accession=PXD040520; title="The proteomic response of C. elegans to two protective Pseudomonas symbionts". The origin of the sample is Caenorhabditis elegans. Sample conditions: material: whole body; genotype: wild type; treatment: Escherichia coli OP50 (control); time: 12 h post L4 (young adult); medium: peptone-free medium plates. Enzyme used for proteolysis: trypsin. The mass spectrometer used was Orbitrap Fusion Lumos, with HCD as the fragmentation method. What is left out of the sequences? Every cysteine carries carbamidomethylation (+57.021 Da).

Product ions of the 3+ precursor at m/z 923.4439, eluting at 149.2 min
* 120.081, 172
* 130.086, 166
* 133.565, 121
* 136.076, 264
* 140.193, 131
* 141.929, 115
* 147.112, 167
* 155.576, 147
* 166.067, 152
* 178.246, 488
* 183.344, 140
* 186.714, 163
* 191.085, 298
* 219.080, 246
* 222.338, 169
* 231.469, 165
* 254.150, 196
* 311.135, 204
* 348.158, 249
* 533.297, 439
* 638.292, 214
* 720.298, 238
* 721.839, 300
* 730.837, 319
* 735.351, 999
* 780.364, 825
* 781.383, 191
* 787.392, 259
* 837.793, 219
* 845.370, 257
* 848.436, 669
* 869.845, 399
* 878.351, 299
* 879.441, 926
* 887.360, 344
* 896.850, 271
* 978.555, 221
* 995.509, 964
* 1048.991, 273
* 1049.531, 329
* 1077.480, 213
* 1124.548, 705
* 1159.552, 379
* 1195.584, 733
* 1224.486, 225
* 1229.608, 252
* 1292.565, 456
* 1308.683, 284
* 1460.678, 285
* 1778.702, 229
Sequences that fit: {"M[+15.9949]ADESGIKDLTDPALAEFLSDSDALK": 0.90}
Backbone bonds with an ion: 11 of 25
Protein: Kynureninase (kynu-1, Q18026)
Residues: 28-53
Taxon: Caenorhabditis elegans
Peak annotations: imm F (120.081), y1-NH3 (130.086), y1 (147.112), a2 (191.085), b2 (219.080), AEF internal (348.158), y5 (533.297), b7 (720.298), b14-H2O^2 (721.839), b14^2 (730.837), y7 (735.351), y15-H2O^2 (787.392), y8 (848.436), y9 (995.509), y10 (1124.548), b11-H2O (1159.552), y11 (1195.584), b12 (1292.565), y12 (1308.683), b14 (1460.678)